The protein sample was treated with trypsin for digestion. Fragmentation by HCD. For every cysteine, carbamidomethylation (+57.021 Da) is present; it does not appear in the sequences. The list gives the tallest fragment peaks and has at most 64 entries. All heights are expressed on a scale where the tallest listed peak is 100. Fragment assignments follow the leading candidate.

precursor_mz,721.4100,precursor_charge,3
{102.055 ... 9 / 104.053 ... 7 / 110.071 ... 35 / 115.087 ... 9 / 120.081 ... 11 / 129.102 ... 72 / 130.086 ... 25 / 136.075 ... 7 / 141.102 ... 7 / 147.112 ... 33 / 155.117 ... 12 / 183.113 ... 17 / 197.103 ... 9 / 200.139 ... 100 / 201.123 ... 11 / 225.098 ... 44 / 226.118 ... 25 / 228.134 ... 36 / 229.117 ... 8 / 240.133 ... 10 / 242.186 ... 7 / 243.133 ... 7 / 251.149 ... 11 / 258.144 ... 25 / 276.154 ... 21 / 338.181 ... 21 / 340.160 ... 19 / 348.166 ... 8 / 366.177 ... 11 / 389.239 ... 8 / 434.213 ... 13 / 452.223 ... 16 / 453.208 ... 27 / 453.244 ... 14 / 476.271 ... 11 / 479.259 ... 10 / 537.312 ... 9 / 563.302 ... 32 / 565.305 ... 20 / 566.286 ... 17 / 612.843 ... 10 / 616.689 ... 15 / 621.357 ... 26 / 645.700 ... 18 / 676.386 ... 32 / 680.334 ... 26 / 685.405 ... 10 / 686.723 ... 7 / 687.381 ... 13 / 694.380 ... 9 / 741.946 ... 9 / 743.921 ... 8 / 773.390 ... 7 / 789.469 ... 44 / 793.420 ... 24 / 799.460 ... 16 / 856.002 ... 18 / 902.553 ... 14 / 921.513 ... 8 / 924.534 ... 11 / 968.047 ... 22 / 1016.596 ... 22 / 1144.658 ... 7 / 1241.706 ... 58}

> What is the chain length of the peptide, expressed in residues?
The peptide is 19 residues long.

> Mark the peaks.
{"147.112": "y1+ +K", "276.154": "y2+ +E", "389.239": "y3+ +L", "476.271": "y4+ +S", "563.302": "y5+ +S", "676.386": "y6+ +L", "789.469": "y7+ +L", "902.553": "y8+ +I", "1016.596": "y9+ +N", "1144.658": "y10+ +Q", "1241.706": "y11+ +P", "621.357": "y11++", "685.405": "y12++ +K", "741.946": "y13++ +L", "799.460": "y14++ +D", "856.002": "y15++ +L", "924.534": "y16++ +H", "616.689": "y16+++", "968.047": "y17++ +S", "645.700": "y17+++", "228.134": "b2+ +NI", "452.223": "b4+ +SH", "565.305": "b5+ +L", "680.334": "b6+ +D", "793.420": "b7+ +L", "921.513": "b8+ +K", "687.381": "b12++", "743.921": "b13++ +L", "129.102": "y1-H2O+", "130.086": "y1-NH3+", "258.144": "y2-H2O+", "612.843": "y11-NH3++", "434.213": "b4-H2O+", "200.139": "a2+", "537.312": "a5+", "183.113": "int IS-H2O", "197.103": "int SH-CO", "201.123": "int IS", "225.098": "int SH", "226.118": "int PQ", "229.117": "int LD", "242.186": "int LK", "243.133": "int LE", "251.149": "int HL", "338.181": "int ISH", "340.160": "int PQN", "366.177": "int HLD", "453.208": "int SHLD", "453.244": "int PQNI", "479.259": "int HLDL", "102.055": "imm(E)", "110.071": "imm(H)"}

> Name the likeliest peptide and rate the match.
NISHLDLKPQNILLSSLEK (0.99)